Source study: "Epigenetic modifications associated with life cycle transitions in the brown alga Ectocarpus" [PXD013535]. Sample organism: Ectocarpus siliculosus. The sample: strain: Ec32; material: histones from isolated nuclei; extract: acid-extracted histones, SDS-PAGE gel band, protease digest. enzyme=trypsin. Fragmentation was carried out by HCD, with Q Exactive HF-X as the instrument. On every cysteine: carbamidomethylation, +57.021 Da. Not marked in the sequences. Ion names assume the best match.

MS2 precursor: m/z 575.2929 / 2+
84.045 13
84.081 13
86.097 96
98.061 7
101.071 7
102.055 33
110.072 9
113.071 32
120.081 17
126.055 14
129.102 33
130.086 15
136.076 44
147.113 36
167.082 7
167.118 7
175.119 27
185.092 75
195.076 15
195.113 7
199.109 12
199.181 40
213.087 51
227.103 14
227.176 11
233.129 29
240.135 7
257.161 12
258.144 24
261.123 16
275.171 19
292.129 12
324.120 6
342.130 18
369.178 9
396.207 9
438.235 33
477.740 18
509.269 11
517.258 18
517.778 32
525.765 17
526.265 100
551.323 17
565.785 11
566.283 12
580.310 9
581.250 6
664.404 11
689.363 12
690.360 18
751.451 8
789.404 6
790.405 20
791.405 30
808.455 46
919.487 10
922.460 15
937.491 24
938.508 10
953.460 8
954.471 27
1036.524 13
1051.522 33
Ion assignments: 84.045 is immonium E-H2O | 84.081 is immonium K-NH3 | 86.097 is immonium L/I | 101.071 is immonium Q | 102.055 is immonium E | 129.102 is y1-H2O+ | 130.086 is y1-NH3+ | 136.076 is immonium Y | 147.113 is y1+ | 185.092 is a2+ | 195.076 is b2-H2O+ | 199.109 is internal PE-CO | 199.181 is internal LL-CO | 213.087 is b2+ | 227.103 is internal PE | 227.176 is internal LL | 257.161 is y2-H2O+ | 258.144 is y2-NH3+ | 275.171 is y2+ | 292.129 is internal YQ | 324.120 is b3-H2O+ | 342.130 is b3+ | 438.235 is y3+ | 509.269 is y9-NH3++ | 517.778 is y9++ | 551.323 is y4+ | 566.283 is prec-H2O++ | 581.250 is b6-H2O+ | 664.404 is y5+ | 808.455 is y7+ | 919.487 is y8-H2O+ | 937.491 is y8+
Candidate: DPEGSLLYQK
P(correct): 0.99
Modifications: none; Calculated monoisotopic mass: 1148.5714 Da; Precursor error: -0.1 ppm; Bond coverage: 8 of 9; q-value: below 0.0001; Protein match: PB1 domain-containing protein (Esi_0015_0111, D8LFK7); Location: 156-165; Precursor neutral mass: 1148.571 Da